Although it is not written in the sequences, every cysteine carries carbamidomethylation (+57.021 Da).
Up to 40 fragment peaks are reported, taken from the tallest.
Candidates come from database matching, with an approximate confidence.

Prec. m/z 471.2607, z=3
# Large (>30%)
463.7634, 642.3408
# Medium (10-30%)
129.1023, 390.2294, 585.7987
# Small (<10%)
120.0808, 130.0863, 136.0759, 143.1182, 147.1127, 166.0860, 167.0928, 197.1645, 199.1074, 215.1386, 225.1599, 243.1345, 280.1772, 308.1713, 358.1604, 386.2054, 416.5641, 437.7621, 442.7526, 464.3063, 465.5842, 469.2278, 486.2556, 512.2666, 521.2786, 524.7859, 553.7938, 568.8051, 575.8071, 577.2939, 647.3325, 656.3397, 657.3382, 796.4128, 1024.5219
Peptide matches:
- KLEDIRTRYAF 0.99
PTMs: none
Error: -1.2 ppm
Intensity explained: 70%
Bond coverage: 6 of 10
Protein match: Splicing factor 3B subunit 3 (LOC113496785, A0A7E5VUV2)
Taxon: Trichoplusia ni
Neutral mass: 1410.760 Da
Residues the ladder does not order: I5-R6, T7-A10
Annotation:
  120.08 imm(F)
  136.08 imm(Y)
  166.09 y1
  215.14 internal LE-CO
  225.16 b2-NH3
  243.13 internal LE
  358.16 internal LED
  463.76 y7(2+)
  465.58 p-NH3(3+)
  469.23 b4-NH3
  486.26 b4
  512.27 y8-H2O(2+)
  521.28 y8(2+)
  585.80 y9(2+)
  642.34 y10(2+)
  657.34 y5
  796.41 y6-NH3
  1024.52 y8-NH3

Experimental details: Organism(s): Trichoplusia ni. Sample conditions: strain: High Five cells; material: purified recombinant human UBR4/KCMF1/CALM1 complex with copurified insect proteins; extract: HisTrap affinity and size-exclusion purification. Proteins were cut into peptides with trypsin. Data were collected with HCD fragmentation on Orbitrap Exploris 480.